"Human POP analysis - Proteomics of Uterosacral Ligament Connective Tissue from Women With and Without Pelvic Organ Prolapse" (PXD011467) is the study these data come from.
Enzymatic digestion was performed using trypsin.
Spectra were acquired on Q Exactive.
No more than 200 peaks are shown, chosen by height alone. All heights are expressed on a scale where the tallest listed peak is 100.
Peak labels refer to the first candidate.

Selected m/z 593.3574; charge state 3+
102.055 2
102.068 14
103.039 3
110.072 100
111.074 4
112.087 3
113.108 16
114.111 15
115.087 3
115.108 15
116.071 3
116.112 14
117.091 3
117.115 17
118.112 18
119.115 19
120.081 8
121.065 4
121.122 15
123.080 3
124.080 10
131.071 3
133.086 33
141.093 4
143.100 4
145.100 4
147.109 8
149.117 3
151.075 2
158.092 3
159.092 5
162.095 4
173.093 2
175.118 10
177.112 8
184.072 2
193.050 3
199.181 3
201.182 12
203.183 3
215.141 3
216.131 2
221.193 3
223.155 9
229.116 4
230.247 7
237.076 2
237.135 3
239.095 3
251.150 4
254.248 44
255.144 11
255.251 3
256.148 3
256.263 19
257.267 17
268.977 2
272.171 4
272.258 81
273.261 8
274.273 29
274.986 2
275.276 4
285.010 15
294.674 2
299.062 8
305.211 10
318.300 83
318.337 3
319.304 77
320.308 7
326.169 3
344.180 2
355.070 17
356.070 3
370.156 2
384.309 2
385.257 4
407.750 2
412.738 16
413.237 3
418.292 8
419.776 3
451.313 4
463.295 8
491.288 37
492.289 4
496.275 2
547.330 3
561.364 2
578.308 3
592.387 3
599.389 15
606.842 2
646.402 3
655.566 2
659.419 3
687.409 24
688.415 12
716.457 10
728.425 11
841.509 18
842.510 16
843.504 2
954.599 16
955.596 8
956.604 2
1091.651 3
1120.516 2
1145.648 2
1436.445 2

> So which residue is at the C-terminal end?
R = arginine.

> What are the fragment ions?
175.12 → y_1
272.17 → y_2
385.26 → y_3
599.39 → y_5
728.43 → y_6
841.51 → y_7
954.60 → y_8
1091.65 → y_9
491.29 → b_1
687.41 → b_3
412.74 → b_4++
158.09 → y_1-NH3
255.14 → y_2-NH3
463.30 → a_1
659.42 → a_3
326.17 → int(LET-H2O)
344.18 → int(LET)
102.06 → imm(E)
110.07 → imm(H)
112.09 → imm(R-NH3)
159.09 → imm(W)
305.21 → intact tag
113.11 → reporter
114.11 → reporter
115.11 → reporter
116.11 → reporter
117.12 → reporter
118.11 → reporter
119.12 → reporter
121.12 → reporter
111.07 → imm(H) iso1
256.15 → y_2-NH3 iso1
413.24 → b_4++ iso1
492.29 → b_1 iso1
688.42 → b_3 iso1
842.51 → y_7 iso1
955.60 → y_8 iso1
956.60 → y_8 iso2

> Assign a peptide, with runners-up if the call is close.
[iTRAQ8plex]-WPVHLLETLLPR (confident, 99%)

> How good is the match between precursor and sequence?
m/z calculated: 593.3592. Resulting error: -3.0 ppm.

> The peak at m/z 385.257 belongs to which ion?
At m/z 385.257 the ion is y_3, which denotes the last 3 residues (LPR), charge 1+.